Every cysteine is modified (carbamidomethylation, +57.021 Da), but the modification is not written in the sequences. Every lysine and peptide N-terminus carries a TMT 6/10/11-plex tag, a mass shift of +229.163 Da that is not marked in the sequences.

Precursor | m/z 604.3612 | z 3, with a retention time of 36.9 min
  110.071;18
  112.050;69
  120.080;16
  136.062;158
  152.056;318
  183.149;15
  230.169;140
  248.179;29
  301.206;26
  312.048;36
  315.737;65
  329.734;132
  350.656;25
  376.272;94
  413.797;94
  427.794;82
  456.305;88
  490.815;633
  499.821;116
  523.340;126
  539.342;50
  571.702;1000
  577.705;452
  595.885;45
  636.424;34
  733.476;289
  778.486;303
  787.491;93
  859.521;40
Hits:
* AKPVGS(ph)PLFK (99%)
Mods: phosphorylation on S6 | Chemical formula: C74[13C]12H143N15[15N]3O21P | Theoretical neutral mass: 1810.0726 Da | Bonds covered: 8 of 9 | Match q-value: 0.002 | Protein match: PHD finger protein 3 (PHF3, Q92576) | Taxon: Homo sapiens | Observed mass: 1810.062 Da | Order not fixed by the main ion series: P3-V4
Interpreted peaks:
  120.080 imm. F
  230.169 tag ion
  301.206 b1
  329.734 b2^2
  376.272 y1
  427.794 b4^2
  456.305 b5^2
  490.815 b6-98^2
  523.340 y2
  539.342 b7-98^2
  571.702 prec-98^3
  595.885 b8-98^2
  636.424 y3
  733.476 y4
  859.521 y6-98

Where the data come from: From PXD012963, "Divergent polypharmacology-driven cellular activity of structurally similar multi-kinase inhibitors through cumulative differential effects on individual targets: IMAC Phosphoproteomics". This sample is of Homo sapiens origin. Recorded for this sample: strain: NCI-H1155; material: cells; health: lung cancer cell line; dose: 1 µM; time: 3 h; extract: IMAC phosphopeptide enrichment; tmt channels: DMSO vehicle, foretinib, cabozantinib (duplicates each). Protease used: trypsin. Recorded on Q Exactive.